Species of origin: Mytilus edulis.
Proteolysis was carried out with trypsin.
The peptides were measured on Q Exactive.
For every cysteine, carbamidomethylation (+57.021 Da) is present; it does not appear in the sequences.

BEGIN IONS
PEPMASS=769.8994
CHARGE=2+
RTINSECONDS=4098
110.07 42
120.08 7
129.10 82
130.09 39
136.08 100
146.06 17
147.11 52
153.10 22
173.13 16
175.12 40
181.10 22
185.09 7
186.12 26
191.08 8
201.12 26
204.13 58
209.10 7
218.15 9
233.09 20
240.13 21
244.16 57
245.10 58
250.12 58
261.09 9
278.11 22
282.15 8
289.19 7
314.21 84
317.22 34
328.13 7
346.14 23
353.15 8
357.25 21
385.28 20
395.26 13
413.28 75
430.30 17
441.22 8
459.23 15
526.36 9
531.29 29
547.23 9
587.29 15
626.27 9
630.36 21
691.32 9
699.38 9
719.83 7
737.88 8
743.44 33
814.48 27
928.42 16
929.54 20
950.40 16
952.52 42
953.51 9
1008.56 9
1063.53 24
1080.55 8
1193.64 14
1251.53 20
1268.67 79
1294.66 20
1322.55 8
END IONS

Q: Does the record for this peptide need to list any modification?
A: Yes; oxidation on M2.

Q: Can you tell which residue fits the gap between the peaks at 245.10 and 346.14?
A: Peak-to-peak difference 101.04; matches threonine (T), residue mass 101.05.

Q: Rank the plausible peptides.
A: PM[+15.9949]TLQGTNSYLIGK (98%)

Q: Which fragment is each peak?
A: y1-H2O+ (129.10), y1-NH3+ (130.09), imm Y (136.08), y1+ (147.11), b2-CH4SO+ (181.10), y2-H2O+ (186.12), y2+ (204.13), b2+ (245.10), b3-CH4SO+ (282.15), y3+ (317.22), b3-H2O+ (328.13), b3+ (346.14), y4-NH3+ (413.28), y4+ (430.30), b4-H2O+ (441.22), b4+ (459.23), b5+ (587.29), b9-H2O+ (928.42), y9+ (952.52), y10-NH3+ (1063.53), y11+ (1193.64)

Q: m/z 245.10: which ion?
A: mz=245.10; ion=b2+; description=the first 2 residues (PM), charge 1+

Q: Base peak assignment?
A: The peak at m/z 136.08 belongs to imm Y, i.e. the immonium ion of tyrosine.

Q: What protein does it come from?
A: LACTB2 (MEDL_51261, A0A8S3U0L6), residues 30 to 43; it is shared, with other genes numbering 1.

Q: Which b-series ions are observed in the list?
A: b2, b3, b4 and b5.